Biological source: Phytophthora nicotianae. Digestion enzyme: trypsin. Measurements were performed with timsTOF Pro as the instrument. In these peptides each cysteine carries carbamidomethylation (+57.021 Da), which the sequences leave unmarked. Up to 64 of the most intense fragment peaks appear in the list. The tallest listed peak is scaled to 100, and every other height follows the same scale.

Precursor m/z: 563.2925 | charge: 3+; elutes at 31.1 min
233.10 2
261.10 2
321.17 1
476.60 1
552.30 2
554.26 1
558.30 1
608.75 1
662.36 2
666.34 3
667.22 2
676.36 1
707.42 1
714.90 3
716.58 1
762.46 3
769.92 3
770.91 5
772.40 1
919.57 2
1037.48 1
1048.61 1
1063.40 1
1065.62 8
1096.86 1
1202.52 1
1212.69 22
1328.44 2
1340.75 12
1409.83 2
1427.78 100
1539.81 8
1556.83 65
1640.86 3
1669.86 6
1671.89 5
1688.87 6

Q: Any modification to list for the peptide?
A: No modifications to list.

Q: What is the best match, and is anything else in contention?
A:
  MESQFFRPLTIYR 99%

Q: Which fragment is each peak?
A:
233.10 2 a2
261.10 2 ?
321.17 1 ?
476.60 1 y11³⁺
552.30 2 ?
554.26 1 ?
558.30 1 ?
608.75 1 ?
662.36 2 y10-NH3²⁺
666.34 3 ?
667.22 2 ?
676.36 1 ?
707.42 1 ?
714.90 3 ?
716.58 1 ?
762.46 3 ?
769.92 3 y12-H2O²⁺
770.91 5 ?
772.40 1 ?
919.57 2 ?
1037.48 1 ?
1048.61 1 y8-NH3
1063.40 1 ?
1065.62 8 y8
1096.86 1 ?
1202.52 1 ?
1212.69 22 y9
1328.44 2 ?
1340.75 12 y10
1409.83 2 ?
1427.78 100 y11
1539.81 8 y12-NH3
1556.83 65 y12
1640.86 3 ?
1669.86 6 ?
1671.89 5 ?
1688.87 6 ?